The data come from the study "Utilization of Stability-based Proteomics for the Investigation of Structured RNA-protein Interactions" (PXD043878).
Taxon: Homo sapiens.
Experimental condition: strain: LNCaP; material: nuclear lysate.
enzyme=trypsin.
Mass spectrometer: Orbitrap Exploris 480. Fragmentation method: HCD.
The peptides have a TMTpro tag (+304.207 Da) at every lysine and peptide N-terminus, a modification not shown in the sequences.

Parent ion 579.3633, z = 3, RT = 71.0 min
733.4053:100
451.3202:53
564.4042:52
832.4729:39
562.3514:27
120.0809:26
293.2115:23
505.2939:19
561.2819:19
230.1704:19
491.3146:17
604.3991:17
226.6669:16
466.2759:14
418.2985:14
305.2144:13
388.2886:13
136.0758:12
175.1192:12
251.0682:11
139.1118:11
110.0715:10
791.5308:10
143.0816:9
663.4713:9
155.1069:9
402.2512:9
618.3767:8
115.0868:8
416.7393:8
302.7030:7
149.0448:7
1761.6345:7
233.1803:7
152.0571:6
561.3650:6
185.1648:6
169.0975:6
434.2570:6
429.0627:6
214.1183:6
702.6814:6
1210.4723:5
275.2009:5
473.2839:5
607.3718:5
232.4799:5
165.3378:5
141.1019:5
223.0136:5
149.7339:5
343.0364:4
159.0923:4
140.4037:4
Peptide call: EALDVLGAVLK
Probability correct: 0.99
Other contenders: -
Modified residues: only the fixed ones; Precursor mass error: -3.4 ppm; Explained intensity: 42%; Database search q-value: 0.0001; Protein match: Small ribosomal subunit protein mS27 (MRPS27, Q92552); Position in protein: 278-288; Measured neutral mass: 1735.068 Da
Labelled peaks: 733.41 [b4], 451.32 [y1], 564.40 [y2], 832.47 [b5], 505.29 [b2], 305.21 [whole tag], 791.53 [y5], 663.47 [y3], 618.38 [b3], 434.26 [b1]